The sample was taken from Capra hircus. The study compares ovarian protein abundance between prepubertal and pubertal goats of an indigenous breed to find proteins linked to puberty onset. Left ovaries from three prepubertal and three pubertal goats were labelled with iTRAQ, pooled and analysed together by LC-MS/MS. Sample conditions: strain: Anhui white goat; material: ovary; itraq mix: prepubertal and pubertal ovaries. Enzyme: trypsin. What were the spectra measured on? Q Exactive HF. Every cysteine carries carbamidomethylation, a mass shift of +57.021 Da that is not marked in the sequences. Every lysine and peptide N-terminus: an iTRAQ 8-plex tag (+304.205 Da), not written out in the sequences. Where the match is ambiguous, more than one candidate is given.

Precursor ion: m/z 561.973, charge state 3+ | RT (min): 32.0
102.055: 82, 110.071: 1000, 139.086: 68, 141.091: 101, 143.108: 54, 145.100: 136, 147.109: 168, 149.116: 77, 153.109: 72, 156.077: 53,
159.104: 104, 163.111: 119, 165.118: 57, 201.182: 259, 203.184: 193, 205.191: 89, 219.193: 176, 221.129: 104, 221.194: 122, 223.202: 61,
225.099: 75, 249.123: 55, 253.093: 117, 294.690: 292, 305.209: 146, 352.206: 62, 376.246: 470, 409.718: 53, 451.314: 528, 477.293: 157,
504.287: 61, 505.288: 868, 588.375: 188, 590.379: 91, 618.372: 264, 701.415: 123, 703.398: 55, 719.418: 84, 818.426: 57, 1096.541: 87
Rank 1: AEITFDDHK, firm
Modified residues: only the fixed ones
Chemical formula: C61[13C]14H118N18[15N]2O23
Monoisotopic mass: 1682.9089 Da
Matched intensity: 70%
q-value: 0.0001
Precursor neutral mass: 1682.897 Da
Stretches of unproven order: none
Fragment annotation:
| m/z | ion |
|---|---|
| 102.055 | immonium E |
| 110.071 | immonium H |
| 221.129 | int(TF-CO) |
| 249.123 | int(TF) |
| 253.093 | int(DH) |
| 294.690 | y2^2 |
| 305.209 | cleaved tag |
| 352.206 | y3^2 |
| 376.246 | b1 |
| 409.718 | y4^2 |
| 451.314 | y1 |
| 477.293 | a2 |
| 505.288 | b2 |
| 588.375 | y2 |
| 590.379 | a3 |
| 618.372 | b3 |
| 701.415 | b4-H2O |
| 703.398 | y3 |
| 719.418 | b4 |
| 818.426 | y4 |
| 1096.541 | b7 |